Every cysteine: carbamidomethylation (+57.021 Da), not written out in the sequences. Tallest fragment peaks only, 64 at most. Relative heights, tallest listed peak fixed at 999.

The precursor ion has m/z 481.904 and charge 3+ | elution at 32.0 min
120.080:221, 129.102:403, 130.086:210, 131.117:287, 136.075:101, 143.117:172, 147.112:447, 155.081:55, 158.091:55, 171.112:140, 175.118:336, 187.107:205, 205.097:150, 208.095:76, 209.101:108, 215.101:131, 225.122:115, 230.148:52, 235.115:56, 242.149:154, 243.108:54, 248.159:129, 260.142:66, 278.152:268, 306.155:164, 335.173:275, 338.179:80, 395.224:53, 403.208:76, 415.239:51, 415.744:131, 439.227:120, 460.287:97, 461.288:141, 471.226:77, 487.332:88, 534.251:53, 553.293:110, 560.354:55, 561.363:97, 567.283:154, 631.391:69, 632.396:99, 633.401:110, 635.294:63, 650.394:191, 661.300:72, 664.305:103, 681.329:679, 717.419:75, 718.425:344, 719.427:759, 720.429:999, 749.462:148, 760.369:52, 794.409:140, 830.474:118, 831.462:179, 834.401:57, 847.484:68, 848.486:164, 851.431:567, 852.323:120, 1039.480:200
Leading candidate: VPAHPSGNMASFTK (90%)
Modifications: none | Molecular formula: C63H98N18O19S | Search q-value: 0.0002 | Order not shown by the fragments: V1-H4, P5-N8, A10-S11
Ion assignments:
120.080  imm(F)
129.102  y1-H2O
130.086  y1-NH3
147.112  y1
230.148  y2-H2O
248.159  y2
395.224  y3
553.293  y5
664.305  y13-NH3(2+)
760.369  b8
1039.480  y10

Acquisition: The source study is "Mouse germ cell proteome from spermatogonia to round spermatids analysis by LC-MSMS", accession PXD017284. The sample material stems from Mus musculus. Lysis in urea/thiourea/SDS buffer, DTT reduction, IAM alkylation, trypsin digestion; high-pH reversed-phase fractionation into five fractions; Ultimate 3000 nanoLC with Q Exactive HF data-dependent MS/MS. Digestion of the proteins employed trypsin. MS instrument: Q Exactive HF | fragmentation: HCD.